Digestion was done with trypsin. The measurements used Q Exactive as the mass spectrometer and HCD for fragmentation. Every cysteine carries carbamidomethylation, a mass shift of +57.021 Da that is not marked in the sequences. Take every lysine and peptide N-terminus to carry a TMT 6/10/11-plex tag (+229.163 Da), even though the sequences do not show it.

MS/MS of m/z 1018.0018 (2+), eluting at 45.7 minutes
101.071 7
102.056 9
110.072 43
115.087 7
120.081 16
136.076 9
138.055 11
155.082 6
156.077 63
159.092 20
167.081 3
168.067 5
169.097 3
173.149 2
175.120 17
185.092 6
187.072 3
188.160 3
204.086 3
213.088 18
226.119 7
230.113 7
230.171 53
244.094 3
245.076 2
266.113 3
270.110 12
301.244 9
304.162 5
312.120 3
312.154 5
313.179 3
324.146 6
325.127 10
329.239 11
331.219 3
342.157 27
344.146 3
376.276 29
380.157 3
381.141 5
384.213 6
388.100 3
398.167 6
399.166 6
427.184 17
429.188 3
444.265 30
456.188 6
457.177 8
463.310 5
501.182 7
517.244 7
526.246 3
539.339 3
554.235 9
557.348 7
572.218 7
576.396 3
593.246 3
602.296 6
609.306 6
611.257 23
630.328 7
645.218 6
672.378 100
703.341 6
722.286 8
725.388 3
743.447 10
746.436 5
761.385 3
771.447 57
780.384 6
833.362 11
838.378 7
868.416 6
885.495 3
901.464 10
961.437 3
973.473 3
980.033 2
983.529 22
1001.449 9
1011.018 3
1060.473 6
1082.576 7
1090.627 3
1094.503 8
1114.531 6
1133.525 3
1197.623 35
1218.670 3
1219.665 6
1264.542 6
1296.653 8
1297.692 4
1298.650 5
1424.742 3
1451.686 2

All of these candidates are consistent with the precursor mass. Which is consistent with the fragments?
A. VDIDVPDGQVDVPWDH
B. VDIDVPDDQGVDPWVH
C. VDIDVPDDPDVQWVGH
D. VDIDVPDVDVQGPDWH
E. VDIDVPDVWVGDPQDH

VDIDVPDVDVQGPDWH, choice D.

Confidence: 0.99
Peak annotations: 101.071 Imm-Q; 110.072 Imm-H; 155.082 internal GP; 156.077 y1; 159.092 Imm-W; 185.092 internal PD-28; 213.088 internal PD; 230.171 cleaved tag; 270.110 internal GPD; 301.244 a1; 312.154 internal DVP; 324.146 y2-18; 329.239 b1; 342.157 y2; 344.146 internal DID; 398.167 internal QGPD; 399.166 internal PDW; 427.184 internal DVPD; 444.265 b2; 456.188 internal GPDW; 457.177 y3; 526.246 internal PDVDV; 539.339 b3-18; 554.235 y4; 557.348 b3; 593.246 y5-18; 611.257 y5; 672.378 b4; 722.286 y6-17; 743.447 a5; 771.447 b5; 838.378 y7; 983.529 b7; 1082.576 b8; 1197.623 b9; 1264.542 y11; 1424.742 b11